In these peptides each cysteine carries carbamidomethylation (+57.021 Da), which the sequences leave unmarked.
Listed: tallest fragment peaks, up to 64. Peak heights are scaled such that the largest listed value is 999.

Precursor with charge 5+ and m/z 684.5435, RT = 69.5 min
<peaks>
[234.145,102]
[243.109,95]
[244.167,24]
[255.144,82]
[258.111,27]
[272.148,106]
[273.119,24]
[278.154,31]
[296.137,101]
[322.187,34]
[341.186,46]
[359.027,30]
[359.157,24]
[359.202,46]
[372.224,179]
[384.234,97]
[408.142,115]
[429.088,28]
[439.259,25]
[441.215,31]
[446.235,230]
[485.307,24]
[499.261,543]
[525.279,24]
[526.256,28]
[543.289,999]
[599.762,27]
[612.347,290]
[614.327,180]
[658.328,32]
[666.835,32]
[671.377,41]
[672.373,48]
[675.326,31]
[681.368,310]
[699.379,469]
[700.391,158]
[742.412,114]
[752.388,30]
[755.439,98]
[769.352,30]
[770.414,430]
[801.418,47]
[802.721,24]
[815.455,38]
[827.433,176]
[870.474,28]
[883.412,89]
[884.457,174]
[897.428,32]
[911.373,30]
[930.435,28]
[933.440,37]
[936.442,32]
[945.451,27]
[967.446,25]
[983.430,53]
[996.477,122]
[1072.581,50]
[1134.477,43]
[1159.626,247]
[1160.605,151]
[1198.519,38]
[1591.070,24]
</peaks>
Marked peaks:
243.109  int(GGQ)
255.144  y2-NH3
272.148  y5^2
273.119  int(QGS)
359.202  y3
384.234  b3
446.235  y4
499.261  b4
525.279  y5-H2O
526.256  y5-NH3
543.289  y5
612.347  b5
614.327  y6
681.368  b6-H2O
699.379  b6
770.414  b7
802.721  y24^3
827.433  b8
884.457  b9
Match: RVQDLSAGGQGSLTDSGPERRPEGPGAQAPSSPR selected as M+1 - 0.85
Elemental formula: C139H229N49O52
Share of listed intensity explained: 62%
Bond coverage: 12 of 33
Protein match: Alpha-taxilin (TXLNA, P40222)
Stretches of unproven order: R1-Q3, G11-Q28, S32-R34

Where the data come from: The sample under study is from Homo sapiens. Sample conditions: material: cell line; strain: JHOS2. Protease: trypsin. Fragmentation type: HCD.